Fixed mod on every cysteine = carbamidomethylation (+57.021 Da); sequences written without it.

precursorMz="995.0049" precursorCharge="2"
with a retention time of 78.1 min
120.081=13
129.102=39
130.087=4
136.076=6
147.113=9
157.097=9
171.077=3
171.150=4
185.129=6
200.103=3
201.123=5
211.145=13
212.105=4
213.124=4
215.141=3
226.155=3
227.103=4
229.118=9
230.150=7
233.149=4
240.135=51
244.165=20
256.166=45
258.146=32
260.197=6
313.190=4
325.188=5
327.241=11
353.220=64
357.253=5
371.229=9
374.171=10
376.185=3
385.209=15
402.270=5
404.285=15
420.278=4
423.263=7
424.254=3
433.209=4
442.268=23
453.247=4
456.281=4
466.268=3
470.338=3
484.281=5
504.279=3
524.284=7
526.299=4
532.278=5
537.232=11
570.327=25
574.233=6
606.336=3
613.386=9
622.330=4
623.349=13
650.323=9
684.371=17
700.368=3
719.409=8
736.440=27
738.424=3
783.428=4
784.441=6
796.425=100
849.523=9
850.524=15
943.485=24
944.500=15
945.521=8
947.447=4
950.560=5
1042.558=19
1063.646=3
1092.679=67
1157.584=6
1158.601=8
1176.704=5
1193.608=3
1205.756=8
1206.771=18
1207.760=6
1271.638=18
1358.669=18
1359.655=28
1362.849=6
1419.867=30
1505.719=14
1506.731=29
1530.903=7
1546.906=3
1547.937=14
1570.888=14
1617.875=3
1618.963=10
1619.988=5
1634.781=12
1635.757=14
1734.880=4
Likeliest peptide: VGVVQ(+0.98)FSNDVFPEFYLK, high, 99%
Mods: deamidation on Q5; Molecular formula: C96H137N19O27; Mass error: +1.1 ppm; Explained intensity: 36%; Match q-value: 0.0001; Organism: Homo sapiens; Neutral mass: 1987.995 Da
What each peak is: 147.113 y1, 260.197 y2, 423.263 y3, 570.327 y4, 796.425 y6, 943.485 y7, 1042.558 y8, 1157.584 y9, 1271.638 y10, 1358.669 y11, 1505.719 y12, 1634.781 y13, 157.097 b2, 256.166 b3, 484.281 b5, 947.447 b9, 130.087 y1-17, 466.268 b5-18, 700.368 b7-18, 129.102 a2, 456.281 a5, 374.171 FPE internal, 376.185 VQ(+0.98)F internal, 385.209 GVVQ(+0.98) internal, 537.232 PEFY internal, 650.323 PEFYL internal, 120.081 imm(F), 136.076 imm(Y)

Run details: The material is from Homo sapiens. Sample details: material: laser-microdissected glomeruli (FFPE kidney biopsy). Cleavage enzyme: trypsin.